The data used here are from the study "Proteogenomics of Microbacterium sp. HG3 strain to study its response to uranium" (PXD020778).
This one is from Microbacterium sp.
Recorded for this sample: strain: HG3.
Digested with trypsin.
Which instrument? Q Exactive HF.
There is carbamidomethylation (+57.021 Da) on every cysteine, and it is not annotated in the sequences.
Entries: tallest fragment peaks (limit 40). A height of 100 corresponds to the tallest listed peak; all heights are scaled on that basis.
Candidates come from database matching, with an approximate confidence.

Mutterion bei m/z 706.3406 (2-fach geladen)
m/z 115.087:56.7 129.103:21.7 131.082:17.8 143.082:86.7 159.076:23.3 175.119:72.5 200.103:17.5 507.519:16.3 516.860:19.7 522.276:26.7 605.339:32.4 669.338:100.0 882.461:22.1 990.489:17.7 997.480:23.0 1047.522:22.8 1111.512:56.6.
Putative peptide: AAGTGGDNVFTM(ox)VR (confidence 90%)
Formula: C58H94N18O21S; Bonds covered: 8 of 13; Neutral mass: 1410.667 Da
Peak identities: a(2) (115.087), int. GT-CO (131.082), b(2) (143.082), int. GT (159.076), y(1) (175.119), b(3) (200.103), y(4) (522.276), y(5)-CH4SO (605.339), y(5) (669.338), y(7) (882.461), y(8) (997.480), y(10)-CH4SO (1047.522), y(10) (1111.512)